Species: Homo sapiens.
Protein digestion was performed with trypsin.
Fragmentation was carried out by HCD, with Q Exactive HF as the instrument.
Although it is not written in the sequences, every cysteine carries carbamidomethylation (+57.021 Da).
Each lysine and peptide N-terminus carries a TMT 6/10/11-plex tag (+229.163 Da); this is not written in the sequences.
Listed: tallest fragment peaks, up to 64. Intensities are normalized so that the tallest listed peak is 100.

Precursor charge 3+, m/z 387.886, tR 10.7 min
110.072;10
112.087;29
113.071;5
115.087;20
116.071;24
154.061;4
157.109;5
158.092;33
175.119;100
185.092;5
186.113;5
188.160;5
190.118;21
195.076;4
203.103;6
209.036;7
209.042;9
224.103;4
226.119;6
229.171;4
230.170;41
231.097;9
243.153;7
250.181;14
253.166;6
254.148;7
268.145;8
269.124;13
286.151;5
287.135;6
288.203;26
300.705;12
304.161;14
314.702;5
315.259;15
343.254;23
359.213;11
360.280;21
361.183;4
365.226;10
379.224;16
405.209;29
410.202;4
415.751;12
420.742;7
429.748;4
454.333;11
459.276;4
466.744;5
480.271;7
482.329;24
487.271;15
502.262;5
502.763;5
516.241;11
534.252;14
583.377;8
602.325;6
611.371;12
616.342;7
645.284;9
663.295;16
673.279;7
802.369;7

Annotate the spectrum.
175.119 → y(1) +R
304.161 → y(2) +E
405.209 → y(3) +T
534.252 → y(4) +E
663.295 → y(5) +E
410.202 → y(6)++ +R
343.254 → b(1) +L
250.181 → b(2)++ +R
314.702 → b(3)++ +E
379.224 → b(4)++ +E
429.748 → b(5)++ +T
157.109 → y(1)-H2O
158.092 → y(1)-NH3
286.151 → y(2)-H2O
287.135 → y(2)-NH3
516.241 → y(4)-H2O
645.284 → y(5)-H2O
802.369 → y(6)-NH3
482.329 → b(2)-NH3
611.371 → b(3)-NH3
420.742 → b(5)-H2O++
315.259 → a(1)
203.103 → int ET-CO
231.097 → int ET
112.087 → imm(R-NH3)
230.170 → intact tag

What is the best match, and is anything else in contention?
LREETER
Confidence: confident
Other possibilities: none

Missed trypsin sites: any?
1 missed, following R2.

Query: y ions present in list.
y1, y2, y3, y4, y5 and y6.